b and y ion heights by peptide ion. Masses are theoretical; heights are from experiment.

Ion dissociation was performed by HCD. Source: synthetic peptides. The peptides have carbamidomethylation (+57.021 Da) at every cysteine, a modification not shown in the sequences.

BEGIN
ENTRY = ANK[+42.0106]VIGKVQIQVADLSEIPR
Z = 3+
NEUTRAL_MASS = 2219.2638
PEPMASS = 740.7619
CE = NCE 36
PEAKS
1467.817[4] <y13>;
1368.748[12] <y12>;
1240.690[17] <y11>;
1127.605[26] <y10>;
1093.673[3] <b10>;
999.547[50] <y9>;
980.589[11] <b9>;
900.479[68] <y8>;
852.530[11] <b8>;
829.441[39] <y7>;
826.970[3] <y15++>;
753.462[3] <b7>;
714.414[57] <y6>;
601.330[31] <y5>;
568.345[10] <b5>;
547.340[2] <b10++>;
514.298[11] <y4>;
490.798[2] <b9++>;
455.261[26] <b4>;
385.256[22] <y3>;
356.193[100] <b3>;
272.172[34] <y2>;
228.134[18] <b4++>;
186.087[13] <b2>;
175.119[17] <y1>
END

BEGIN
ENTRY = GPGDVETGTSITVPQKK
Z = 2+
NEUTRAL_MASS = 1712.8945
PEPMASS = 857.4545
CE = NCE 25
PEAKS
1559.828[3] <y15>;
1387.779[4] <y13>;
1288.711[19] <y12>;
1214.590[16] <b13>;
1159.668[19] <y11>;
1115.521[3] <b12>;
1058.620[17] <y10>;
1014.474[4] <b11>;
1001.599[5] <y9>;
900.551[8] <y8>;
828.944[6] <y16++>;
814.358[2] <b9>;
813.519[4] <y7>;
780.417[4] <y15++>;
751.907[4] <y14++>;
713.310[2] <b8>;
700.435[12] <y6>;
694.393[11] <y13++>;
656.289[6] <b7>;
644.859[2] <y12++>;
599.388[7] <y5>;
555.241[9] <b6>;
500.319[100] <y4>;
426.198[15] <b5>;
403.266[2] <y3>;
327.130[16] <b4>;
275.208[6] <y2>;
155.081[2] <b2>;
147.113[2] <y1>
END

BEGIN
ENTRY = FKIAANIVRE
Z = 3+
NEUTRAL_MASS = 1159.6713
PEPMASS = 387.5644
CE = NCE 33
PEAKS
885.515[2] <y8>;
772.431[6] <y7>;
701.394[3] <y6>;
645.372[7] <b6>;
630.357[11] <y5>;
531.329[10] <b5>;
516.314[27] <y4>;
460.292[8] <b4>;
403.230[100] <y3>;
389.255[7] <b3>;
304.162[46] <y2>;
276.171[11] <b2>;
266.168[2] <b5++>;
258.661[1] <y4++>;
148.060[2] <y1>
END

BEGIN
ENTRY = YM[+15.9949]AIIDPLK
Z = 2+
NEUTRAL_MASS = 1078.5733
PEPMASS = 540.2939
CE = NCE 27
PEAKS
933.475[1] <b8>;
916.517[10] <y8>;
769.482[100] <y7>;
723.338[6] <b6>;
698.445[20] <y6>;
608.311[2] <b5>;
585.361[19] <y5>;
495.227[9] <b4>;
472.277[9] <y4>;
458.762[6] <y8++>;
382.143[21] <b3>;
357.250[50] <y3>;
311.106[38] <b2>;
260.197[4] <y2>;
147.113[17] <y1>
END

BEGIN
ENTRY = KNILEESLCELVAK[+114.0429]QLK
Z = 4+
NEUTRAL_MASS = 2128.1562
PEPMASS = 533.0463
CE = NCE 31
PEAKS
1202.656[13] <y9>;
1042.625[17] <y8>;
927.515[6] <b8>;
913.583[35] <y7>;
814.430[23] <b7>;
800.499[65] <y6>;
766.411[16] <y12++>;
727.398[23] <b6>;
701.890[17] <y11++>;
701.430[100] <y5>;
658.374[22] <y10++>;
630.393[22] <y4>;
601.832[64] <y9++>;
598.356[59] <b5>;
581.310[5] <b14+++>;
554.291[5] <y13+++>;
469.313[57] <b4>;
400.753[14] <y6++>;
388.255[16] <y3>;
364.203[4] <b6++>;
356.229[49] <b3>;
351.219[11] <y5++>;
260.197[13] <y2>;
243.145[5] <b2>;
147.113[18] <y1>
END

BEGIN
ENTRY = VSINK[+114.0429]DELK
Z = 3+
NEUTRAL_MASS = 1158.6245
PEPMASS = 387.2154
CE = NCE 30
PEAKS
973.531[1] <y7>;
860.447[100] <y6>;
746.404[47] <y5>;
530.785[4] <y8++>;
504.266[56] <y4>;
430.727[11] <y6++>;
414.235[2] <b4>;
389.239[17] <y3>;
373.706[9] <y5++>;
260.197[39] <y2>;
187.108[28] <b2>;
147.113[45] <y1>
END

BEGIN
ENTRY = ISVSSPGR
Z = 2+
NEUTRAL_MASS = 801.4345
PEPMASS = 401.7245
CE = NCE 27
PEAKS
689.358[100] <y7>;
602.326[90] <y6>;
503.257[98] <y5>;
416.225[22] <y4>;
387.224[1] <b4>;
329.193[13] <y3>;
301.666[3] <y6++>;
201.123[36] <b2>;
175.119[3] <y1>
END

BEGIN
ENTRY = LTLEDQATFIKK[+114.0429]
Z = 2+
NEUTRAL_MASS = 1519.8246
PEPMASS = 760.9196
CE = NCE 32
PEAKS
1407.748[5] <y11>;
1306.700[21] <y10>;
1193.616[44] <y9>;
1064.573[51] <y8>;
949.547[16] <y7>;
821.488[44] <y6>;
771.388[5] <b7>;
750.451[45] <y5>;
704.378[4] <y11++>;
653.854[7] <y10++>;
649.403[28] <y4>;
572.293[9] <b5>;
502.335[31] <y3>;
457.266[8] <b4>;
389.251[100] <y2>;
261.156[35] <y1>;
215.139[47] <b2>
END

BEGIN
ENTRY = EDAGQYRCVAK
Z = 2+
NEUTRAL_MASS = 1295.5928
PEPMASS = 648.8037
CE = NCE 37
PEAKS
1167.557[14] <y10>;
1150.495[33] <b10>;
1079.458[21] <b9>;
1052.531[59] <y9>;
981.493[75] <y8>;
980.389[36] <b8>;
924.472[39] <y7>;
820.358[17] <b7>;
796.413[66] <y6>;
633.350[29] <y5>;
584.282[22] <y10++>;
526.769[72] <y9++>;
501.194[5] <b5>;
491.250[23] <y8++>;
490.698[5] <b8++>;
477.249[16] <y4>;
462.740[5] <y7++>;
410.683[2] <b7++>;
373.135[5] <b4>;
317.218[8] <y3>;
316.114[13] <b3>;
245.077[87] <b2>;
218.150[84] <y2>;
147.113[100] <y1>
END

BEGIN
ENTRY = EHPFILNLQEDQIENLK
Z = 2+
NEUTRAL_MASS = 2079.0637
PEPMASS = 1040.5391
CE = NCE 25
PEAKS
1813.969[35] <y15>;
1716.917[3] <y14>;
1706.838[3] <b14>;
1577.796[4] <b13>;
1569.848[9] <y13>;
1464.712[2] <b12>;
1456.764[29] <y12>;
1343.680[28] <y11>;
1336.653[4] <b11>;
1229.637[12] <y10>;
1221.626[2] <b10>;
1116.553[18] <y9>;
1092.584[5] <b9>;
988.495[11] <y8>;
976.018[6] <y16++>;
967.486[9] <b16++>;
964.525[9] <b8>;
910.944[3] <b15++>;
907.488[100] <y15++>;
859.452[9] <y7>;
853.923[2] <b14++>;
851.441[6] <b7>;
744.425[11] <y6>;
737.398[15] <b6>;
732.859[2] <b12++>;
624.314[21] <b5>;
616.366[5] <y5>;
511.230[11] <b4>;
503.282[14] <y4>;
374.240[14] <y3>;
364.162[4] <b3>;
267.109[70] <b2>;
147.113[4] <y1>
END

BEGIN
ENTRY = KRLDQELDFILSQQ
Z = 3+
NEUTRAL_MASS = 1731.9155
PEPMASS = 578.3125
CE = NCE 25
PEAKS
1258.679[2] <b10>;
1145.595[2] <b9>;
998.527[1] <b8>;
883.500[1] <b7>;
793.930[40] <b13++>;
770.416[1] <b6>;
729.901[30] <b12++>;
686.385[63] <b11++>;
629.843[61] <b10++>;
573.301[22] <b9++>;
513.314[2] <b4>;
499.767[6] <b8++>;
475.251[4] <y4>;
442.253[4] <b7++>;
385.711[2] <b6++>;
362.167[12] <y3>;
275.135[10] <y2>;
147.076[100] <y1>
END

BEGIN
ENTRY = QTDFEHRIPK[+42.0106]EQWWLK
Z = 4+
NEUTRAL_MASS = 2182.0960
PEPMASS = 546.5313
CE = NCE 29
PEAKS
889.457[38] <y6>;
846.454[16] <y12++>;
781.933[46] <y11++>;
776.381[9] <b12++>;
760.414[30] <y5>;
713.404[31] <y10++>;
712.352[44] <b11++>;
685.686[30] <y15+++>;
652.004[30] <y14+++>;
632.355[83] <y4>;
613.662[24] <y13+++>;
578.811[8] <y8++>;
562.778[91] <b9++>;
521.625[27] <y11+++>;
446.276[86] <y3>;
316.681[4] <y4++>;
260.197[72] <y2>;
147.113[100] <y1>
END